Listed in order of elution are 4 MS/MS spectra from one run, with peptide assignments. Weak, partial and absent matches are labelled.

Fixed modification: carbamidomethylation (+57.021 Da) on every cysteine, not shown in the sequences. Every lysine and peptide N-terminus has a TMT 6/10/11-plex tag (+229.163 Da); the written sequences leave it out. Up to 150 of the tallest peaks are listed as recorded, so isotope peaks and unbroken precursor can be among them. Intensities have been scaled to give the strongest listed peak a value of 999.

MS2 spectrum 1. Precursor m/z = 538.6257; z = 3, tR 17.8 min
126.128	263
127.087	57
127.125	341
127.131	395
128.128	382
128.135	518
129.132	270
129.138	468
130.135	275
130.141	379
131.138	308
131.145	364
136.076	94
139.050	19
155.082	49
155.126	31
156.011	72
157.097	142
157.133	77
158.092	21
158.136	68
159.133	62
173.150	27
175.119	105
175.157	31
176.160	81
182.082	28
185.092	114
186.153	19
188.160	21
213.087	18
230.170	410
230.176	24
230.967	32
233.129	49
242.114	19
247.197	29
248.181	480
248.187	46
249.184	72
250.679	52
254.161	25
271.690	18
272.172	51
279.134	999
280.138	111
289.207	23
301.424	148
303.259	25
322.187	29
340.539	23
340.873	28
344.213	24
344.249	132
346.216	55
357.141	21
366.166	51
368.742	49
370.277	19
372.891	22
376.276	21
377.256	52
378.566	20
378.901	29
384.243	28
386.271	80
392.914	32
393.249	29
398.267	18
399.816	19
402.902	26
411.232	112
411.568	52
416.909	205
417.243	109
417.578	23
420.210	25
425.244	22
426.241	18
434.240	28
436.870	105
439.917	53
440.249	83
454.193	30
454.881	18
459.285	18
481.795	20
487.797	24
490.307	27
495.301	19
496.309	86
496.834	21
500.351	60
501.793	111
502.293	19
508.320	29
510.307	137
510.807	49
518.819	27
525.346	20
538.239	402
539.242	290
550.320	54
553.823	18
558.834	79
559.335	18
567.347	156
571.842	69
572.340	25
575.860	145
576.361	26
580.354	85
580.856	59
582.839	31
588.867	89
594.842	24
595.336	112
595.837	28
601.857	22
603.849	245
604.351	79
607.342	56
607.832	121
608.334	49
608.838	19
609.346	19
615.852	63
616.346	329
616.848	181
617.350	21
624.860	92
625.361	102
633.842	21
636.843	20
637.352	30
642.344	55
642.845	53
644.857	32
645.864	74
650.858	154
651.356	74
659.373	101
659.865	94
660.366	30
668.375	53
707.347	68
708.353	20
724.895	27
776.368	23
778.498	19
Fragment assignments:
| m/z | ion |
|---|---|
| 182.08 | y1 +Y |
| 279.13 | y2 +P |
| 366.17 | y3 +S |
| 386.27 | b1 +R |
| 271.69 | b2^2 +R |
| 398.27 | b4^2 +PR |
| 490.31 | b6^2 +PS |
| 518.82 | b7^2 +G |
| 567.35 | b8^2 +P |
| 624.86 | b9^2 +D |
| 668.38 | b10^2 +S |
| 525.35 | b2-NH3 |
| 778.50 | b4-NH3 |
| 481.80 | b6-NH3^2 |
| 510.31 | b7-NH3^2 |
| 558.83 | b8-NH3^2 |
| 615.85 | b9-H2O^2 |
| 616.35 | b9-NH3^2 |
| 659.37 | b10-H2O^2 |
| 659.87 | b10-NH3^2 |
| 242.11 | internal PSG |
| 357.14 | internal SGPD |
| 454.19 | internal PSGPD |
| 136.08 | imm(Y) |
| 230.17 | tag ion |
| 126.13 | tag reporter |
| 127.13 | tag reporter |
| 127.13 | tag reporter |
| 128.13 | tag reporter |
| 128.14 | tag reporter |
| 129.13 | tag reporter |
| 129.14 | tag reporter |
| 130.14 | tag reporter |
| 130.14 | tag reporter |
| 131.14 | tag reporter |
| 131.15 | tag reporter |
| 280.14 | y2 13C |
| 510.81 | b7-NH3^2 13C |
| 559.34 | b8-NH3^2 13C |
| 616.85 | b9-NH3^2 13C |
| 617.35 | b9-NH3^2 13C2 |
| 625.36 | b9^2 13C |
| 660.37 | b10-NH3^2 13C |
First choice: RRPRPSGPDSPY - 98%
Precursor mass error: -5.2 ppm
Specificity: one end was not made by the enzyme
Residues whose order the peaks leave open: P3-R4, P5-S6

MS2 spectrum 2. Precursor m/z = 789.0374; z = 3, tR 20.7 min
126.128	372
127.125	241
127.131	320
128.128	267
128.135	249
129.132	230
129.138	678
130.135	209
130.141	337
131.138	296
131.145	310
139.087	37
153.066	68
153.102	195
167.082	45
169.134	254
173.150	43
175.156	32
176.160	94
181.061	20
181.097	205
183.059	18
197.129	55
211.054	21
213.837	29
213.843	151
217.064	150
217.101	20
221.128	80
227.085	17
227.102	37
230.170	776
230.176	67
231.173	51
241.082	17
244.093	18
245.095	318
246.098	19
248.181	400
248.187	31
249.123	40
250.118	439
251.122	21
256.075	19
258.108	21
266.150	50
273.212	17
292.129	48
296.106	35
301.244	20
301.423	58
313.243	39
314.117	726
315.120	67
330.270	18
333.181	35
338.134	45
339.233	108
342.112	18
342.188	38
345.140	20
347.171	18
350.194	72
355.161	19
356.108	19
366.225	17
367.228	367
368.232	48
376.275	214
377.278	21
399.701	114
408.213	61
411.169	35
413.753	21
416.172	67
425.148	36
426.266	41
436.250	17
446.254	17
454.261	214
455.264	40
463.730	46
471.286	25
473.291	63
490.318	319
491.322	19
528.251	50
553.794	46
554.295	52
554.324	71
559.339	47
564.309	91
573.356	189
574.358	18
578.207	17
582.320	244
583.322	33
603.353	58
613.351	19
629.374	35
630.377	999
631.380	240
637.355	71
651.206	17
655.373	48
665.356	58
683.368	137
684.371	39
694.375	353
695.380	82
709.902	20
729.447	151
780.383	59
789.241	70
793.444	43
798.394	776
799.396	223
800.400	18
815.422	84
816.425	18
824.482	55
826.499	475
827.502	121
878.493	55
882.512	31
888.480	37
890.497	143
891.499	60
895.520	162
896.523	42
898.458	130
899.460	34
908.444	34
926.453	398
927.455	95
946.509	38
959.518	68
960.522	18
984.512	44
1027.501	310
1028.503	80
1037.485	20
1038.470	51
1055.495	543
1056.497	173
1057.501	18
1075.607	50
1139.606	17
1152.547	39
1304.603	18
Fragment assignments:
| m/z | ion |
|---|---|
| 376.28 | y1 +K |
| 490.32 | y2 +N |
| 637.36 | y3 +M(ox) |
| 694.38 | y4 +G |
| 793.44 | y5 +V |
| 890.50 | y6 +P |
| 367.23 | b1 +H |
| 454.26 | b2 +S |
| 582.32 | b3 +Q |
| 683.37 | b4 +T |
| 342.19 | b4^2 |
| 798.39 | b5 +D |
| 399.70 | b5^2 |
| 926.45 | b6 +Q |
| 463.73 | b6^2 |
| 1055.50 | b7 +E |
| 528.25 | b7^2 |
| 473.29 | y2-NH3 |
| 573.36 | y3-CH4SO |
| 630.38 | y4-CH4SO |
| 729.45 | y5-CH4SO |
| 826.50 | y6-CH4SO |
| 436.25 | b2-H2O |
| 564.31 | b3-H2O |
| 665.36 | b4-H2O |
| 333.18 | b4-H2O^2 |
| 780.38 | b5-H2O |
| 908.44 | b6-H2O |
| 1037.49 | b7-H2O |
| 1038.47 | b7-NH3 |
| 339.23 | a1 |
| 426.27 | a2 |
| 554.32 | a3 |
| 655.37 | a4 |
| 898.46 | a6 |
| 1027.50 | a7 |
| 345.14 | internal QTD |
| 230.17 | tag ion |
| 126.13 | tag reporter |
| 127.13 | tag reporter |
| 127.13 | tag reporter |
| 128.13 | tag reporter |
| 128.14 | tag reporter |
| 129.13 | tag reporter |
| 129.14 | tag reporter |
| 130.14 | tag reporter |
| 130.14 | tag reporter |
| 131.14 | tag reporter |
| 131.15 | tag reporter |
| 231.17 | tag ion 13C |
| 368.23 | b1 13C |
| 377.28 | y1 13C |
| 455.26 | b2 13C |
| 491.32 | y2 13C |
| 574.36 | y3-CH4SO 13C |
| 583.32 | b3 13C |
| 631.38 | y4-CH4SO 13C |
| 684.37 | b4 13C |
| 695.38 | y4 13C |
| 799.40 | b5 13C |
| 800.40 | b5 13C2 |
| 827.50 | y6-CH4SO 13C |
| 891.50 | y6 13C |
| 899.46 | a6 13C |
| 927.46 | b6 13C |
| 1028.50 | a7 13C |
| 1056.50 | b7 13C |
| 1057.50 | b7 13C2 |
First choice: HSQTDQEP(ox)M(ox)CPVGM(ox)NK - 55%; alternatively HSQTDQEPM(ox)CP(ox)VGM(ox)NK - 15%

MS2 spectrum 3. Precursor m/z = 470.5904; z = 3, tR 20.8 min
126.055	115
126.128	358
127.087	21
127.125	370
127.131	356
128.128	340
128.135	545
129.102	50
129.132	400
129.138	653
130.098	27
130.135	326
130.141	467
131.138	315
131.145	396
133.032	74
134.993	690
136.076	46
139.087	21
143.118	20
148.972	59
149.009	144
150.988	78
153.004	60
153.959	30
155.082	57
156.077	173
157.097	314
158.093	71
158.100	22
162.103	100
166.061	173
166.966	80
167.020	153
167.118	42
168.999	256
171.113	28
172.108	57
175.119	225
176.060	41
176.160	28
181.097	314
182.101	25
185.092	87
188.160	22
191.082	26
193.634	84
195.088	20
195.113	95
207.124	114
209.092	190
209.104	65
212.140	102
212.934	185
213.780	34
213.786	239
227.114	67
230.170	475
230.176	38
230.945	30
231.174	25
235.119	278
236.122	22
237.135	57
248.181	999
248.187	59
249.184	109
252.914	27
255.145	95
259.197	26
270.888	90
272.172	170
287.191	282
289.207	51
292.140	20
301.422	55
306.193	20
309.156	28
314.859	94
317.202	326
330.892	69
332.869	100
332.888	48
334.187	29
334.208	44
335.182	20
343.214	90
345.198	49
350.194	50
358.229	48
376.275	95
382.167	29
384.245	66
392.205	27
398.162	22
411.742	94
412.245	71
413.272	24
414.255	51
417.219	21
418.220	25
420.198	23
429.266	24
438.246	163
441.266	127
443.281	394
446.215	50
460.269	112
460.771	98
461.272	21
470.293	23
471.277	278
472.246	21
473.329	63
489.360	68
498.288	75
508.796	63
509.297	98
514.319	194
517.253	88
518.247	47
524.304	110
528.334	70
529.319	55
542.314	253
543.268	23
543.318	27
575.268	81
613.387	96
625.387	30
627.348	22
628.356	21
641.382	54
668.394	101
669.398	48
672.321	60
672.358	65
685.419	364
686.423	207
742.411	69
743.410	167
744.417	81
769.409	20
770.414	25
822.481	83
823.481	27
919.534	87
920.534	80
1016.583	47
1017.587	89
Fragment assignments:
| m/z | ion |
|---|---|
| 156.08 | y1 +H |
| 227.11 | y2 +A |
| 518.25 | y5 +PGH |
| 575.27 | y6 +G |
| 672.32 | y7 +P |
| 287.19 | b1 +G |
| 384.25 | b2 +P |
| 441.27 | b3 +G |
| 542.31 | b4 +T |
| 641.38 | b5 +V |
| 209.10 | y2-H2O |
| 524.30 | b4-H2O |
| 259.20 | a1 |
| 413.27 | a3 |
| 514.32 | a4 |
| 613.39 | a5 |
| 230.17 | tag ion |
| 126.13 | tag reporter |
| 127.13 | tag reporter |
| 127.13 | tag reporter |
| 128.13 | tag reporter |
| 128.14 | tag reporter |
| 129.13 | tag reporter |
| 129.14 | tag reporter |
| 130.14 | tag reporter |
| 130.14 | tag reporter |
| 131.14 | tag reporter |
| 131.15 | tag reporter |
| 231.17 | tag ion 13C |
| 543.32 | b4 13C |
First choice: GPGTVPPGPGHAH - 90%
Precursor mass error: +5.6 ppm
Specificity: one end was not made by the enzyme
Residues whose order the peaks leave open: P9-H11

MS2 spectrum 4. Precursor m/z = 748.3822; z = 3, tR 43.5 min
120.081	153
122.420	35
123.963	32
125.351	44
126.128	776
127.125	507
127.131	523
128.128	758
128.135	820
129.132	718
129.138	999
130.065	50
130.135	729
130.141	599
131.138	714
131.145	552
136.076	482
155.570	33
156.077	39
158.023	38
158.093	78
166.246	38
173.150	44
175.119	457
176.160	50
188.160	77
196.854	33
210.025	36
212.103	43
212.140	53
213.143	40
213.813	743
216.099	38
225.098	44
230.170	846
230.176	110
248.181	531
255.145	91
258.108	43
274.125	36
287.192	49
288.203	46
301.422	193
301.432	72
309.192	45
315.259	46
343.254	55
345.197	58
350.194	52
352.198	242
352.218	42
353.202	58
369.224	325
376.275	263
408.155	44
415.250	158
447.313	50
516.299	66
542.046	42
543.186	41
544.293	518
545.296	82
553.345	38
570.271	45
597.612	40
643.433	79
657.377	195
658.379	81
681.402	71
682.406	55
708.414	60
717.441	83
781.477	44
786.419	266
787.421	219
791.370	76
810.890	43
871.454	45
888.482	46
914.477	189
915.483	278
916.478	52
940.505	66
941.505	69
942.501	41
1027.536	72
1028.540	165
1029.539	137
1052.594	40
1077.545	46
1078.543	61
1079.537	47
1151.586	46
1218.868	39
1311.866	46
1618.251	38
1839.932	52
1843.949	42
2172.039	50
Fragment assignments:
| m/z | ion |
|---|---|
| 175.12 | y1 +R |
| 369.22 | y3 +PP |
| 553.35 | y5 +LA |
| 681.40 | y6 +Q |
| 940.51 | y8 +CV |
| 1027.54 | y9 +S |
| 287.19 | b1 +G |
| 415.25 | b2 +Q |
| 544.29 | b3 +E |
| 657.38 | b4 +I |
| 786.42 | b5 +E |
| 914.48 | b6 +Q |
| 1077.55 | b7 +Y |
| 158.09 | y1-NH3 |
| 255.15 | y2-NH3 |
| 352.20 | y3-NH3 |
| 516.30 | a3 |
| 136.08 | imm(Y) |
| 230.17 | tag ion |
| 126.13 | tag reporter |
| 127.13 | tag reporter |
| 127.13 | tag reporter |
| 128.13 | tag reporter |
| 128.14 | tag reporter |
| 129.13 | tag reporter |
| 129.14 | tag reporter |
| 130.14 | tag reporter |
| 130.14 | tag reporter |
| 131.14 | tag reporter |
| 131.15 | tag reporter |
| 353.20 | y3-NH3 13C |
| 545.30 | b3 13C |
| 658.38 | b4 13C |
| 682.41 | y6 13C |
| 787.42 | b5 13C |
| 915.48 | b6 13C |
| 916.48 | b6 13C2 |
| 941.51 | y8 13C |
| 942.50 | y8 13C2 |
| 1028.54 | y9 13C |
| 1029.54 | y9 13C2 |
| 1078.54 | b7 13C |
First choice: GQEIEQYHSCVQLAPPR as its M+2 isotope - 99%
Residues whose order the peaks leave open: C10-V11, L13-A14

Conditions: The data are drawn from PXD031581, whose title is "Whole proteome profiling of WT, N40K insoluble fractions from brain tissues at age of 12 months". Derived from Mus musculus. The sample: run type: fraction series; material: hippocampus; time: 12 months of age; extract: RIPA-insoluble fraction (8 M urea, 2% SDS); tmt mix: wild type and N40K transgenic; fraction: 32. Protease: trypsin. MS2 spectra: HCD, acquired on Q Exactive HF.